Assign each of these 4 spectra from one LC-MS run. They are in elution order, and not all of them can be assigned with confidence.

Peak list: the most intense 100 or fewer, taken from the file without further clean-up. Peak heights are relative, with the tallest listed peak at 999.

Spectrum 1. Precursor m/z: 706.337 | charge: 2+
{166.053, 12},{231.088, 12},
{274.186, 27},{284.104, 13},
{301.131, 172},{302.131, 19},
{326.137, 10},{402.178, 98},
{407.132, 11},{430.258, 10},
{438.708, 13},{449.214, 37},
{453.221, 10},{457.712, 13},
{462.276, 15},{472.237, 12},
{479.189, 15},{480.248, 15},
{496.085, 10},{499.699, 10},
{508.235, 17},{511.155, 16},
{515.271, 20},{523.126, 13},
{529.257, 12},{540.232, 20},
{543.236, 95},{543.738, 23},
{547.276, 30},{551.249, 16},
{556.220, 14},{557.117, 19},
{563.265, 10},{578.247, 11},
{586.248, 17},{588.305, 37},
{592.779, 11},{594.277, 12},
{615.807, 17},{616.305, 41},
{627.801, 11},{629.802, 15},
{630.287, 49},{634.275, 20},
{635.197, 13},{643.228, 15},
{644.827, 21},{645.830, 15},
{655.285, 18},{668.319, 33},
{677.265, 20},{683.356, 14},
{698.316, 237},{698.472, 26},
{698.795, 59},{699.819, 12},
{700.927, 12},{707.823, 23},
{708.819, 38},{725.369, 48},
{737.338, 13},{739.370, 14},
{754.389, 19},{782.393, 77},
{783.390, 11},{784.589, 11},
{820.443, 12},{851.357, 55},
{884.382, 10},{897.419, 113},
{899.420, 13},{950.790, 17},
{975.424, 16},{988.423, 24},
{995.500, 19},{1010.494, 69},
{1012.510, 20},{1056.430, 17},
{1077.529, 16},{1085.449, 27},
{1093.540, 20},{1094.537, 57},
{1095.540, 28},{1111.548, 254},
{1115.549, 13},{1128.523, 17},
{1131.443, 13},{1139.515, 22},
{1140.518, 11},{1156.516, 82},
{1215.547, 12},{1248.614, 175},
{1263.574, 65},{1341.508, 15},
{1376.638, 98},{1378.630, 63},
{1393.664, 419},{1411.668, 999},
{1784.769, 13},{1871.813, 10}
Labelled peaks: y2 at 274.19; b2 at 301.13; b2 isotope at 302.13; b3 at 402.18; y8++ at 449.21; b4 at 515.27; y10-H2O++ at 547.28; y5 at 588.31; y11-H2O++ at 615.81; y11-NH3++ at 616.31; b5 at 630.29; y6 at 725.37; y7 at 782.39; y7 isotope at 783.39; y8 at 897.42; y9 at 1010.49; y10-H2O at 1093.54; y10-NH3 at 1094.54; y10-NH3 isotope at 1095.54; y10 at 1111.55; y11 at 1248.61; p at 1411.67
Plausible peptides:
1. YHTIN(+0.98)GHNAEVR | 0.99
Formula: C60H90N20O20
Protein match: Heterogeneous nuclear ribonucleoproteins A2/B1 (HNRNPA2B1, P22626)
Order not fixed by the main ion series: N8-E10, V11-R12

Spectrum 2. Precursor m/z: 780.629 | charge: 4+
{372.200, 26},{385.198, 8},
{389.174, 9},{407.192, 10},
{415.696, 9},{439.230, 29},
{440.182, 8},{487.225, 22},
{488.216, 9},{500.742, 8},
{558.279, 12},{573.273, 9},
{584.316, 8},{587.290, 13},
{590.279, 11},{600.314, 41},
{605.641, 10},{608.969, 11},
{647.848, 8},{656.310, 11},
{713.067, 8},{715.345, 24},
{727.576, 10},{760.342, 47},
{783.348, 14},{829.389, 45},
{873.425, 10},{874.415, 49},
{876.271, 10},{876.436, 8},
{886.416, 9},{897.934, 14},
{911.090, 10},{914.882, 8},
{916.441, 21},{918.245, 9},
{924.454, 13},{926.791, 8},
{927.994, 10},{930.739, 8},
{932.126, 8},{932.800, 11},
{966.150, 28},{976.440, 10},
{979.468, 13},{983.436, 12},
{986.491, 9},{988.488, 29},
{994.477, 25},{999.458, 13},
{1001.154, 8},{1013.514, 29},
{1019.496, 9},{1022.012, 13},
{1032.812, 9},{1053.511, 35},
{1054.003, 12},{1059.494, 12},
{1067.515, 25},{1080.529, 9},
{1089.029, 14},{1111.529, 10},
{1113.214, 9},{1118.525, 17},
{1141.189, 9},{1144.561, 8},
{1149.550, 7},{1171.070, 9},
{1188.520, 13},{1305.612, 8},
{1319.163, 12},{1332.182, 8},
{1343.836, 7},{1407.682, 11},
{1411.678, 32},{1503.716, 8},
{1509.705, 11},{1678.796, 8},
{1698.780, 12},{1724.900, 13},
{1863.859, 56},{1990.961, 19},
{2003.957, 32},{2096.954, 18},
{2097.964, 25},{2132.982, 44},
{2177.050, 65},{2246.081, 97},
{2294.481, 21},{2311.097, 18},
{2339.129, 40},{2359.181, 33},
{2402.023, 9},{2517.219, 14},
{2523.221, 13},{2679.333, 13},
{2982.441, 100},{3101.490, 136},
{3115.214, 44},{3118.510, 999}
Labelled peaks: b4 at 439.23; y4 at 488.22; b6 at 715.35; b7 at 829.39; y7 at 874.42; b23+++ at 916.44; b8-H2O at 924.45; y23+++ at 932.13; b9 at 1013.51; y18-H2O++ at 1080.53; b20-H2O++ at 1171.07; y11 at 1407.68; y13 at 1678.80; b17 at 2003.96; b18 at 2132.98; b19 at 2246.08; b20 at 2359.18; y21-NH3 at 2517.22; y25 at 2982.44
Plausible peptides:
1. HSTIFENLANKADRDQYELLC(+57.02)LDN(-17.03)TR | 0.15
2. HSTIFENLAN(-17.03)KADRDQYELLC(+57.02)LDNTR | 0.10
3. HSTIFENLANKADRDQ(-17.03)YELLC(+57.02)LDNTR | 0.05
Positional isomers that this scan does not fully resolve.

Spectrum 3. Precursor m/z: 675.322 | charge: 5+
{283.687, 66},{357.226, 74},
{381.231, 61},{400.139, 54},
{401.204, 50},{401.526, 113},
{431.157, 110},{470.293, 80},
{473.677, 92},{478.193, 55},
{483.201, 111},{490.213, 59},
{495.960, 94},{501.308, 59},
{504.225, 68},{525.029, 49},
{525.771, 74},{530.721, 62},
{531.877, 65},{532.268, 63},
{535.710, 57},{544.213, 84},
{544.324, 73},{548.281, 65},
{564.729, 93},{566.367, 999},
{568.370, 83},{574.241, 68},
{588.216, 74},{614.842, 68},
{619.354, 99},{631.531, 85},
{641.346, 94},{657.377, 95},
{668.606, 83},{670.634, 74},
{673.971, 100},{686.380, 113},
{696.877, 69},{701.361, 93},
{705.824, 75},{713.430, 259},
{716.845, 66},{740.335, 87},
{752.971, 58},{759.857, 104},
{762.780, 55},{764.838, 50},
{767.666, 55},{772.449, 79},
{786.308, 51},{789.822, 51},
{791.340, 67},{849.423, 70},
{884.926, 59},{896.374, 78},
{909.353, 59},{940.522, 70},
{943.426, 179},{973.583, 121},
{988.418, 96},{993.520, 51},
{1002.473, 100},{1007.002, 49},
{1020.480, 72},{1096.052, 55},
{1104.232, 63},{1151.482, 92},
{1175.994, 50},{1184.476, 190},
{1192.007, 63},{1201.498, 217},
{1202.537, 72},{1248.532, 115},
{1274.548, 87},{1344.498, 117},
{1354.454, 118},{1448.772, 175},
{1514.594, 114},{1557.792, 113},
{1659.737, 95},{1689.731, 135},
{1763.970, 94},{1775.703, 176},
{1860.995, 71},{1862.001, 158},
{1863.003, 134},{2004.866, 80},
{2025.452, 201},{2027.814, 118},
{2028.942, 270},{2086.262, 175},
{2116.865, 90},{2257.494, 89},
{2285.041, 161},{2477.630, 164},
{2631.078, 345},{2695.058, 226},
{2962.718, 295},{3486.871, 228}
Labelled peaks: y5++ at 283.69; y6++ at 357.23; b9-NH3++ at 535.71; b9++ at 544.21; y5 at 566.37; y12++ at 657.38; y6 at 713.43; b21+++ at 767.67; y8 at 973.58; b10 at 1184.48; b22-NH3++ at 1192.01; b11 at 1344.50; y16 at 1763.97; y17 at 1861.00; b19 at 2116.87
Plausible peptides:
1. SC(+57.02)DKTHTC(+57.02)PPC(+57.02)PAPELLGGPSVFLFPPKPK with a calcium ion in place of two protons (+37.947 Da) (unlocalised) | 0.40

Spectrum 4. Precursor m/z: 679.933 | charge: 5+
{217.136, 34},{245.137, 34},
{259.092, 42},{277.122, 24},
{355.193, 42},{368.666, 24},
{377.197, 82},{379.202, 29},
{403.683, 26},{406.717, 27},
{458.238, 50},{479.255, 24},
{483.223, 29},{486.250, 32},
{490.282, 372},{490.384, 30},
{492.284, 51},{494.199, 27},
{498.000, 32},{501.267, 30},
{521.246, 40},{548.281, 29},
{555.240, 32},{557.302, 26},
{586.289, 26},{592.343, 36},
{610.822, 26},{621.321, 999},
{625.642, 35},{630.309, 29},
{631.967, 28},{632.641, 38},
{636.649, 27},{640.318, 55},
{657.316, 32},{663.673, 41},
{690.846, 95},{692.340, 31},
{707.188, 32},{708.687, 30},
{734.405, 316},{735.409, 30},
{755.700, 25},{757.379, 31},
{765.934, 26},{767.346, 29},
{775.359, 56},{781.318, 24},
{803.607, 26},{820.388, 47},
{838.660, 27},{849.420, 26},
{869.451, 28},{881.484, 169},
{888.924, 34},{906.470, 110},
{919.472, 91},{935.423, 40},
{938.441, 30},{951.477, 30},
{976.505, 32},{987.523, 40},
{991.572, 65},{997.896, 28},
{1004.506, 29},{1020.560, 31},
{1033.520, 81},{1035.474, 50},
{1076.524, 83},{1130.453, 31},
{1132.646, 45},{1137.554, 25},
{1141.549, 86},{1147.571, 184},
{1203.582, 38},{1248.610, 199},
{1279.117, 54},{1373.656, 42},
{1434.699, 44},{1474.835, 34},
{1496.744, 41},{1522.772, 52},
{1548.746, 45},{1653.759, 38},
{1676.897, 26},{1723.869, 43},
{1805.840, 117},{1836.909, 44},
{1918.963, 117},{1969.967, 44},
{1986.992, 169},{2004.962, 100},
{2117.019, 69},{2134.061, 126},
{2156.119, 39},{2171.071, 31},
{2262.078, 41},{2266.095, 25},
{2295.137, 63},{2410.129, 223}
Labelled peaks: y3 at 377.20; b4 at 479.26; y4 at 490.28; int EFIM at 521.25; b5 at 592.34; y5 at 621.32; y6 at 734.41; y6 isotope at 735.41; y7 at 881.48; y23+++ at 935.42; b9 at 1137.55; y11 at 1373.66; b14 at 1653.76; b17-H2O at 2004.96
Plausible peptides:
1. VIEHIM(+57.02)EDLDTNADKQLSFEEFIMLMAR | 0.15
2. VIEHIME(+57.02)DLDTNADKQLSFEEFIMLMAR | 0.10
3. VIEHIMED(+57.02)LDTNADKQLSFEEFIMLMAR | 0.10
Positional isomers that this scan does not fully resolve.

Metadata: In terms of species, the sample is from Homo sapiens. Protease used: trypsin. Tandem mass spectra were obtained on maXis.